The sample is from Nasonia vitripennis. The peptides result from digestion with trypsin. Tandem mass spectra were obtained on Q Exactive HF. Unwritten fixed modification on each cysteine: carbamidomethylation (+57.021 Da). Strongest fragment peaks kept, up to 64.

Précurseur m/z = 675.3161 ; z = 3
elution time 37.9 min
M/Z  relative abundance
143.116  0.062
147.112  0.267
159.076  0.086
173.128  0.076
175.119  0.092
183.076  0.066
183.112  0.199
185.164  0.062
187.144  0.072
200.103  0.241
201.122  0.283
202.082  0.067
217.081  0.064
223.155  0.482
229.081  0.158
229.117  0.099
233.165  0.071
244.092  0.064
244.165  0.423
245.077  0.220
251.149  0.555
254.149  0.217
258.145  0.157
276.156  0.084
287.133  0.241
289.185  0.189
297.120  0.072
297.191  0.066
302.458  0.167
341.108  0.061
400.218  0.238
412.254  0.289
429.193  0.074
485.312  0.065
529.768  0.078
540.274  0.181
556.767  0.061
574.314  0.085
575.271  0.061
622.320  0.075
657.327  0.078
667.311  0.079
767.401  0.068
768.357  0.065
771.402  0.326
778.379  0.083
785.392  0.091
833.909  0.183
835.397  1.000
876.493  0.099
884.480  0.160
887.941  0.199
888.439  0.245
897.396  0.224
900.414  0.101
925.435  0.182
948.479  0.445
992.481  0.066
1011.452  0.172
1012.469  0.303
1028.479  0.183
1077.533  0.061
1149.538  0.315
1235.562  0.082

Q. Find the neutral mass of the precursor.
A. 2022.926 Da, which is the difference m/z − 1.00728 multiplied by 3.

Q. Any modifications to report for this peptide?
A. Yes, as follows: acetylation on the N-terminus.

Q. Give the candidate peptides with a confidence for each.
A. (ac)-ADEPAKNEVQDNQMPAPK
Match probability: 0.99

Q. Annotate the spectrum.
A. y1 at 147.112 | y2 at 244.165 | y4 at 412.254 | y7 at 785.392 | y8 at 900.414 | y9 at 1028.479 | y15^2 at 833.909 | b2 at 229.081 | b7 at 768.357 | b8 at 897.396 | y3-H2O at 297.191 | y9-NH3 at 1011.452 | precursor^2 at 1012.469
Another precursor seems to contribute: LSAQLGGM(ox)GELQK, 2+, precursor 674.35. Ions: b2 at 201.122 | b4 at 400.218 | y5 at 574.314 | y7 at 778.379 | y8 at 835.397 | y9 at 948.479